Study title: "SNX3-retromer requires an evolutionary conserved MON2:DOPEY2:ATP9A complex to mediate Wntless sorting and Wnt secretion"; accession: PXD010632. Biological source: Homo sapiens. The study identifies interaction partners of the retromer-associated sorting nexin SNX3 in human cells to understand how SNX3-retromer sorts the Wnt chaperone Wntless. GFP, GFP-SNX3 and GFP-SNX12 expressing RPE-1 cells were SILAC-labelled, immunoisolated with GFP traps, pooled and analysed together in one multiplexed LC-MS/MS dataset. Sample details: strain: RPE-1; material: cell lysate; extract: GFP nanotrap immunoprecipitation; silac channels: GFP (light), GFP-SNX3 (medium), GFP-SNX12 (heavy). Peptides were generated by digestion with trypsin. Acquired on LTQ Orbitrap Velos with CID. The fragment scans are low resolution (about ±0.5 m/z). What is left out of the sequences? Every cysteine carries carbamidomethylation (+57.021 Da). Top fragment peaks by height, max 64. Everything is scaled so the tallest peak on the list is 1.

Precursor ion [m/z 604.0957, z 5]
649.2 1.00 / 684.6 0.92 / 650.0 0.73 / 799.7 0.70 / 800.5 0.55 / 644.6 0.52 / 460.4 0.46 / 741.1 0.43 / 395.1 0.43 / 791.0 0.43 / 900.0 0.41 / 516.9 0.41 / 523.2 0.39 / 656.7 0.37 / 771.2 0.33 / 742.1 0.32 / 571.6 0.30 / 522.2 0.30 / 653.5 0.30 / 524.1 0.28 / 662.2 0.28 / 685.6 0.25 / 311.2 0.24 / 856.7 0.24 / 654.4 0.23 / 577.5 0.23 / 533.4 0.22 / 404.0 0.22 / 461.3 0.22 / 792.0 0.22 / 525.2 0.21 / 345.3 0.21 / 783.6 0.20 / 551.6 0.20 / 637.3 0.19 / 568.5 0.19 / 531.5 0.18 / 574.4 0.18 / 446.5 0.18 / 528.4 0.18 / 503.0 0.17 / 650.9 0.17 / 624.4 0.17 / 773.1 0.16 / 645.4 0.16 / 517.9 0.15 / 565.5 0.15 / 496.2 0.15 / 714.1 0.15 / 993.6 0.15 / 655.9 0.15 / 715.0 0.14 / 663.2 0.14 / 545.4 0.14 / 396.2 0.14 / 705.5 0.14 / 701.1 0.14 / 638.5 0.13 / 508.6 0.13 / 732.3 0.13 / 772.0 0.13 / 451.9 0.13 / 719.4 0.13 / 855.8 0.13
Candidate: DRNHPSVIIWSLGN(+0.98)ESGHGANHDALYR (0.75) or DRNHPSVIIWSLGNESGHGAN(+0.98)HDALYR (0.15)
The fragments leave the site open.
Neutral mass: 3015.442 Da
Fragment assignments under the best match: b7^2 404.0, b8^2 460.4, b9^2 516.9, y4 522.2, b4 523.2, y16^3 571.6, y10^2 577.5, y5 637.3, b11^2 653.5, y13^2 714.1, y14^2 or y21^3 771.2, y15^2 or y22^3 799.7, y16^2 856.7, y17^2 900.0